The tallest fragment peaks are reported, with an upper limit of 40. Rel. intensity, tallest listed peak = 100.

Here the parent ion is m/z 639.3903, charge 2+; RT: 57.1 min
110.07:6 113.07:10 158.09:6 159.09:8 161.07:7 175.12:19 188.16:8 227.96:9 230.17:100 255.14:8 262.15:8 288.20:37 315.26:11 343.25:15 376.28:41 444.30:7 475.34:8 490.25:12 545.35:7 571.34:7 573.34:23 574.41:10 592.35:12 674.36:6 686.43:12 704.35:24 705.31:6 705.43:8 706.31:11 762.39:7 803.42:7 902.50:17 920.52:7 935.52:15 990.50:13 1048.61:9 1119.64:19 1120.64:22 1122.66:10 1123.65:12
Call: [TMT6plex]-LTEITDK[TMT6plex]
Reliability: very strong
Alternative assignments: none
Modifications: a TMT 6/10/11-plex tag on the N-terminus and a TMT 6/10/11-plex tag on K7; Calculated mass: 1276.7644 Da; Cleavages seen: 5 of 6; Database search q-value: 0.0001; Measured neutral mass: 1276.766 Da; Order not fixed by the main ion series: T5-D6
Fragment assignments:
230.17,intact tag
315.26,a1
343.25,b1
376.28,y1
444.30,b2
545.35,a3
573.34,b3
592.35,y3
686.43,b4
705.43,y4
902.50,b6
935.52,y6

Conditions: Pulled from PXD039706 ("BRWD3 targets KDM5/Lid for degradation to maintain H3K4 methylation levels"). This sample is of Drosophila melanogaster origin. Recorded for this sample: material: embryos; time: 18-24 h after egg laying; extract: anti-HA immunoprecipitation; mixed conditions: BRWD3-HA IP and Oregon-R control IP, 3 replicates each. The digestion used trypsin. Precursors were fragmented using HCD; instrument: Orbitrap Fusion.